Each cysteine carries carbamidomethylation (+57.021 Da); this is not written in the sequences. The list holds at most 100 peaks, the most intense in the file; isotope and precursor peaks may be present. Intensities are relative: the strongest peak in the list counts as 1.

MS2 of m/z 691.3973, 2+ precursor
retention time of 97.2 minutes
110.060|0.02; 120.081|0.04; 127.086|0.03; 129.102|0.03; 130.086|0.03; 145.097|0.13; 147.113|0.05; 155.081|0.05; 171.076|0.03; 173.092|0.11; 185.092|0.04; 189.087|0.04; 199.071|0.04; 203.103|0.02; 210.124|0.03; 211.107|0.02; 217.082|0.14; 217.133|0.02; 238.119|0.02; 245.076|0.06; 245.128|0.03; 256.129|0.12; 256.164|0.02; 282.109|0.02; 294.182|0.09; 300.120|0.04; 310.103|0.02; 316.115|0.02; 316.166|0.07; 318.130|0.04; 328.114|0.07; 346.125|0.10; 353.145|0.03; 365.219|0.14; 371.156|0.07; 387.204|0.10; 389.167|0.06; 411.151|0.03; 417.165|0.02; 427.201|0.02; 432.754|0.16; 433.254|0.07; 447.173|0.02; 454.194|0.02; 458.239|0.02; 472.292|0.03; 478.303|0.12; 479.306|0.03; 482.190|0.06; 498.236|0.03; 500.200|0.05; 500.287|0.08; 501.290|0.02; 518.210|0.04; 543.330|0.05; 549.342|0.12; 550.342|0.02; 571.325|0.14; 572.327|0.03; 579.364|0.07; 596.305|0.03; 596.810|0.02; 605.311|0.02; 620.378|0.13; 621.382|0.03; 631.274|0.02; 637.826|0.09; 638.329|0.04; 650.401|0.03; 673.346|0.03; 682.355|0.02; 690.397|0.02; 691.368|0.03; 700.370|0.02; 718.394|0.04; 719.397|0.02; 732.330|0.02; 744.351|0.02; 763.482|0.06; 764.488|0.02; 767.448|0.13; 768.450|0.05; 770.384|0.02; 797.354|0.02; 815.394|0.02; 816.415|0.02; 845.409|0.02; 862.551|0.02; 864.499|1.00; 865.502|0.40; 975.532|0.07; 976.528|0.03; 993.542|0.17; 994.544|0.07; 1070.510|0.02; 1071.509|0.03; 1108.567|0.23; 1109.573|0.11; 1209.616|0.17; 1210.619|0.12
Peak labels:
m/z 579.364: y5
m/z 650.401: y6
m/z 763.482: y7
m/z 764.488: y7 isotope
m/z 862.551: y8
Assignment: YDLQVLAPPIPR
Chance of being right: 90%
PTMs: none; Molecular formula: C65H104N16O17; Calculated mass: 1380.7765 Da; Bond coverage: 4 of 11; Protein: Possible SOJ/para-related protein (Rv3213c, O05853); Position in protein: 205-216; Order not fixed by the main ion series: Y1-Q4, P8-R12

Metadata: The sample comes from Mycobacterium tuberculosis H37Rv. Cleaved with trypsin. MS instrument: Orbitrap Eclipse.